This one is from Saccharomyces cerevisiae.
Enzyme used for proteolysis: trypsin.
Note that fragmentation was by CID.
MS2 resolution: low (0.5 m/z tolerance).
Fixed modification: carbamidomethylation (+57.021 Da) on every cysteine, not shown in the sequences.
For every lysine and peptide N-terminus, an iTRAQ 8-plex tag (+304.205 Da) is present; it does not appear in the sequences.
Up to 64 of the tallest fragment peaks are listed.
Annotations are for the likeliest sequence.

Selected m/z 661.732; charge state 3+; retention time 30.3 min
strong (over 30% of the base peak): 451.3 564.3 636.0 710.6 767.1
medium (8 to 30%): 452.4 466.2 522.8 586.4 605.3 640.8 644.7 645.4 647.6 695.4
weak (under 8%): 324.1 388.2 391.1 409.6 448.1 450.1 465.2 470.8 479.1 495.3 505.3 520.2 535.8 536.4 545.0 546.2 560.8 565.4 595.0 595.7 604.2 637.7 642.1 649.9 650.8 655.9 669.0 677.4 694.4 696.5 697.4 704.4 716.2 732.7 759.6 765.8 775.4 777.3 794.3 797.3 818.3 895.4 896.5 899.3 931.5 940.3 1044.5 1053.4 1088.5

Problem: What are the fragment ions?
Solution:
451.3 → y1 +K
564.3 → y2 +I
695.4 → y3 +M
794.3 → y4 +V
895.4 → y5 +T
505.3 → b2 +VT
545.0 → b8²⁺
644.7 → b10²⁺ +TV
710.6 → b11²⁺ +M
767.1 → b12²⁺ +I
677.4 → y3-H2O
586.4 → b9-H2O²⁺
636.0 → b10-H2O²⁺
452.4 → y1 iso1
565.4 → y2 iso1
696.5 → y3 iso1
896.5 → y5 iso1

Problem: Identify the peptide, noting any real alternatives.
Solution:
1. VTPANSTITVMIK - 0.99